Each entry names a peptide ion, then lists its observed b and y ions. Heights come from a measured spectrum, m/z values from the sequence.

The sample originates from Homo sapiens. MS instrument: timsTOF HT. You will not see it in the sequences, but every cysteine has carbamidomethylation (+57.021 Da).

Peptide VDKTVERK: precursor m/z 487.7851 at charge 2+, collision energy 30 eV
432.257=0.590 [y3] 444.245=0.240 [b4] 531.325=1.000 [y4] 632.373=0.590 [y5] 760.468=0.339 [y6]
828.457=0.295 [b7] 875.495=0.268 [y7]

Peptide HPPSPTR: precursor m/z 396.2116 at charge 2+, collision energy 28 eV
235.119=0.626 [b2] 276.167=0.640 [y2] 373.219=0.894 [y3] 419.204=0.653 [b4] 460.251=0.867 [y4]
557.304=1.000 [y5] 654.357=0.586 [y6]

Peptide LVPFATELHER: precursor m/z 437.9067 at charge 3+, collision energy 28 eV
304.162=0.256 [y2] 392.701=0.582 [y6++] 428.220=0.523 [y7++] 441.220=0.959 [y3] 501.754=0.541 [y8++]
550.280=0.477 [y9++] 554.305=0.768 [y4] 683.347=0.390 [y5] 784.395=0.709 [y6] 855.432=1.000 [y7]
1002.500=0.512 [y8]

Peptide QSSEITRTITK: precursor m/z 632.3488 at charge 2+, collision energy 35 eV
462.292=0.881 [y4] 719.441=0.712 [y6] 961.568=0.983 [y8] 1016.537=1.000 [b9] 1048.600=0.848 [y9]
1117.585=0.491 [b10]

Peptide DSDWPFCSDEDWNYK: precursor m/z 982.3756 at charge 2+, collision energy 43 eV
203.066=0.380 [b2] 310.176=0.246 [y2] 318.093=0.899 [b3] 424.219=0.291 [y3] 504.173=1.000 [b4]
601.225=0.559 [b5] 610.298=0.235 [y4] 725.325=0.419 [y5] 748.294=0.536 [b6] 854.368=0.335 [y6]
908.324=0.385 [b7] 969.395=0.441 [y7] 995.356=0.212 [b8] 1056.427=0.268 [y8] 1216.458=0.503 [y9]
1239.426=0.229 [b10] 1363.526=0.162 [y10] 1460.579=0.402 [y11] 1540.532=0.240 [b12]

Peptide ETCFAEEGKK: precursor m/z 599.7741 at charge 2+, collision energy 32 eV
231.098=0.033 [b2] 275.208=0.050 [y2] 332.229=0.293 [y3] 391.128=0.091 [b3] 461.272=0.237 [y4]
538.197=0.051 [b4] 590.314=0.450 [y5] 609.234=0.067 [b5] 661.352=1.000 [y6] 738.276=0.046 [b6]
808.420=0.504 [y7] 867.319=0.017 [b7] 924.340=0.043 [b8] 968.451=0.484 [y8] 1052.435=0.020 [b9]
1069.498=0.056 [y9]

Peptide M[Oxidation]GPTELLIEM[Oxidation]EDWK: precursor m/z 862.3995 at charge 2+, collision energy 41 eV
302.117=0.151 [b3] 333.192=0.791 [y2] 403.165=0.117 [b4] 448.219=0.411 [y3] 532.207=0.679 [b5]
577.262=0.255 [y4] 645.291=0.714 [b6] 724.297=0.482 [y5] 758.375=0.487 [b7] 853.340=1.000 [y6]
871.459=0.334 [b8] 966.424=0.760 [y7] 1000.502=0.278 [b9] 1079.508=0.561 [y8] 1147.537=0.133 [b10]
1192.592=0.778 [y9] 1276.580=0.214 [b11] 1321.634=0.166 [y10] 1391.607=0.110 [b12] 1422.682=0.232 [y11]
1519.735=0.084 [y12] 1576.756=0.158 [y13]

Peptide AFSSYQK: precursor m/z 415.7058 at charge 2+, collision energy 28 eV
275.171=0.059 [y2] 438.235=0.192 [y3] 525.267=0.153 [y4] 556.240=0.097 [b5] 612.299=1.000 [y5]
759.367=0.132 [y6]

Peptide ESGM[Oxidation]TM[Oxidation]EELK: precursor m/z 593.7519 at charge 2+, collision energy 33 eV
260.197=0.755 [y2] 274.103=0.763 [b3] 389.239=0.417 [y3] 518.282=0.237 [y4] 665.317=0.446 [y5]
766.365=1.000 [y6] 798.264=0.295 [b7] 913.401=0.568 [y7] 927.307=0.705 [b8] 970.422=0.281 [y8]
1057.454=0.223 [y9]

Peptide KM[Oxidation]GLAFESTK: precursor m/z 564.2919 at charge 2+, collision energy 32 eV
276.138=0.479 [b2] 335.193=0.830 [y3] 446.243=0.351 [b4] 464.235=0.979 [y4] 517.280=0.713 [b5]
611.304=1.000 [y5] 664.349=0.426 [b6] 682.341=0.511 [y6] 793.391=0.958 [b7] 795.425=0.542 [y7]
852.446=0.691 [y8] 880.423=0.798 [b8] 981.471=0.330 [b9] 999.482=0.489 [y9]

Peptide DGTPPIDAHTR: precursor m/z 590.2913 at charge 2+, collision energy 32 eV
484.263=1.000 [y4] 599.290=0.712 [y5] 712.374=0.788 [y6] 809.426=0.955 [y7] 906.479=0.909 [y8]

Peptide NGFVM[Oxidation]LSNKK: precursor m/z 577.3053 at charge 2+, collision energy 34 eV
319.140=1.000 [b3] 389.251=0.300 [y3] 476.283=0.444 [y4] 565.244=0.394 [b5] 589.367=0.837 [y5]
678.328=0.462 [b6] 736.402=0.625 [y6] 765.360=0.375 [b7] 835.471=0.288 [y7]

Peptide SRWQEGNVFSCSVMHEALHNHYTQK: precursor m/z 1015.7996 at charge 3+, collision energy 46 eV
244.140=0.326 [b2] 376.219=0.684 [y3] 539.282=0.479 [y4] 620.807=0.827 [y10++] 676.341=0.592 [y5]
687.321=0.398 [b5] 689.337=0.704 [y11++] 790.384=0.449 [y6] 903.396=0.357 [b15++] 927.443=0.786 [y7]
967.917=0.725 [b16++] 971.438=0.428 [y16++] 1003.436=0.623 [b17++] 1040.527=0.653 [y8] 1059.978=0.469 [b18++]
1094.507=0.408 [y18++] 1111.564=0.428 [y9] 1128.507=0.418 [b19++] 1180.039=0.939 [y20++] 1185.529=0.398 [b20++]
1191.554=0.725 [b10] 1240.607=0.704 [y10] 1254.058=0.469 [b21++] 1335.590=1.000 [b22++] 1377.666=0.500 [y11]
1668.726=0.398 [b14]